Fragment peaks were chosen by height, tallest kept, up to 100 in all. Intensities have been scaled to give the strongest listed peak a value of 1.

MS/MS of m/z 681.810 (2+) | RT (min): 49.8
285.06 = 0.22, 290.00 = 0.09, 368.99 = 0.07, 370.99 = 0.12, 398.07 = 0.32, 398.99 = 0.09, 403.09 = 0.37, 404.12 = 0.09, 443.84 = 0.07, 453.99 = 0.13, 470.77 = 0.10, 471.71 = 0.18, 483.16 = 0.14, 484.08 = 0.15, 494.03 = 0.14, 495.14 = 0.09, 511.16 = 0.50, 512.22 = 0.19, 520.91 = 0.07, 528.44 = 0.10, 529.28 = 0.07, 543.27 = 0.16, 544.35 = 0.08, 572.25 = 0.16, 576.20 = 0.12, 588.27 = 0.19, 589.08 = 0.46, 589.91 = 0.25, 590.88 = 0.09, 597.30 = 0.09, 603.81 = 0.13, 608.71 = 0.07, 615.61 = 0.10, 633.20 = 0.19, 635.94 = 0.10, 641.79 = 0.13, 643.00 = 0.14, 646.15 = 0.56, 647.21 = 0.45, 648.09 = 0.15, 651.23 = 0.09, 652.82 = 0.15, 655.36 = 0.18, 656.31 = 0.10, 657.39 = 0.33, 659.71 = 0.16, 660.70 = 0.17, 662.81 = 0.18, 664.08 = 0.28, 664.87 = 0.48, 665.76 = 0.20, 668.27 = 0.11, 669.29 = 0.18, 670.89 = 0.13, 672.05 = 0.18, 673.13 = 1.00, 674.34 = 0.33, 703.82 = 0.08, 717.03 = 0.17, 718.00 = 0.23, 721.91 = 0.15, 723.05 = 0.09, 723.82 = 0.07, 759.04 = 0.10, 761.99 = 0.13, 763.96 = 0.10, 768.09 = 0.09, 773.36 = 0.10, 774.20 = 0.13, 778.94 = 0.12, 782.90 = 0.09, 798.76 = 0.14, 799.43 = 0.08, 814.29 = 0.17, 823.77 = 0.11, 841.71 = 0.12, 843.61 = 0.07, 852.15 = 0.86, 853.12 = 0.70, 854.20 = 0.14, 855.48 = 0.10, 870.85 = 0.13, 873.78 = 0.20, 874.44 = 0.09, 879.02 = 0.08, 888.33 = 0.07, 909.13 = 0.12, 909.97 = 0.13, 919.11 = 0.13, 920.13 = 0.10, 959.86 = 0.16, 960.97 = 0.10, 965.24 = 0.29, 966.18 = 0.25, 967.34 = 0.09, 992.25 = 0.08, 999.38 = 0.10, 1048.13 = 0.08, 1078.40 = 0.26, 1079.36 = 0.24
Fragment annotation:
290.00: y2 +DR
403.09: y3 +L
589.08: y4 +W
646.15: y5 +G
443.84: b4
717.03: b6 +C[Carbamidomethyl]I
774.20: b7 +G
673.13: precursor-H2O(2+)
404.12: y3 iso1
Leading candidate: ADQEC[Carbamidomethyl]IGWLDR, 0.90
Mods: carbamidomethylation on C5 | Calculated monoisotopic mass: 1361.6034 Da | Bond coverage: 5 of 10 | Neutral mass: 1361.605 Da | Residues whose order the peaks leave open: A1-E4, C5-I6, D10-R11

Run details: Proteolysis: trypsin. Note that fragmentation was by CID. The fragment scans are low resolution (about ±0.5 m/z).